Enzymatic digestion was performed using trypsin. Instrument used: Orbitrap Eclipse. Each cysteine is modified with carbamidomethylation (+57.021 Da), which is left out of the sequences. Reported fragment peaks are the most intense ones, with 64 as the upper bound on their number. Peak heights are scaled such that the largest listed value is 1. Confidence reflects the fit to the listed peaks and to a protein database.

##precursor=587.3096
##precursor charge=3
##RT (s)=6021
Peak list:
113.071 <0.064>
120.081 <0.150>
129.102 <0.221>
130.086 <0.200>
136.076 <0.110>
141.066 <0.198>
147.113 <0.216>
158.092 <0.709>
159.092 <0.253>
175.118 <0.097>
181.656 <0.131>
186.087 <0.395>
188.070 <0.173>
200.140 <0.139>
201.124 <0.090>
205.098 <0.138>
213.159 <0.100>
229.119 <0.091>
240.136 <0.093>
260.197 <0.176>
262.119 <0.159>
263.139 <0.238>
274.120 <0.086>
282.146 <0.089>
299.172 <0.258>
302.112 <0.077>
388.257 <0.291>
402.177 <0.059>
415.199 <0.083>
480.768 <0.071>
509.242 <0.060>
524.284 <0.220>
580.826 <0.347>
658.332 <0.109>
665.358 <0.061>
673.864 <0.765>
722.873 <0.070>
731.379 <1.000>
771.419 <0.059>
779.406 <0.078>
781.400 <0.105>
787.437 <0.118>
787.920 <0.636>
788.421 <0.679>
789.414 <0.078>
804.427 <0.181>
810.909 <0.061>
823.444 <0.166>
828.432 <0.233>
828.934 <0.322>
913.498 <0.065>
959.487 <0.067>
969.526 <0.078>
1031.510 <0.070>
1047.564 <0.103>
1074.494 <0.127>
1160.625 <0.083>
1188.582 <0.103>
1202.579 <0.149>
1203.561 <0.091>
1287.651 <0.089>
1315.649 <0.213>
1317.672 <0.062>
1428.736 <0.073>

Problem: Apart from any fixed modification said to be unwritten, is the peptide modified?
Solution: The answer is no.

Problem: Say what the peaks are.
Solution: 147.113 y1+, 260.197 y2+, 388.257 y4+, 804.427 y8+, 480.768 y9++, 1047.564 y10+, 524.284 y10++, 580.826 y11++, 673.864 y12++, 731.379 y13++, 787.920 y14++, 823.444 y15++, 186.087 b2+, 299.172 b3+, 129.102 y1-H2O+, 130.086 y1-NH3+, 665.358 y12-NH3++, 722.873 y13-NH3++, 779.406 y14-NH3++, 282.146 b3-NH3+, 158.092 a2+, 201.124 internal LS, 205.098 internal FG, 229.119 internal ID, 274.120 internal DW-CO, 302.112 internal DW, 415.199 internal IDW, 120.081 immonium F, 159.092 immonium W, 788.421 y14++ M+1

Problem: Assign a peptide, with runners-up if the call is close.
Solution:
1. NAIDWLSRPFGDGALK 99%

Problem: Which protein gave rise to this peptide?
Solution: NADPH-dependent FMN reductase-like domain-containing protein (Rv3054c, P95105), residues 96 to 111.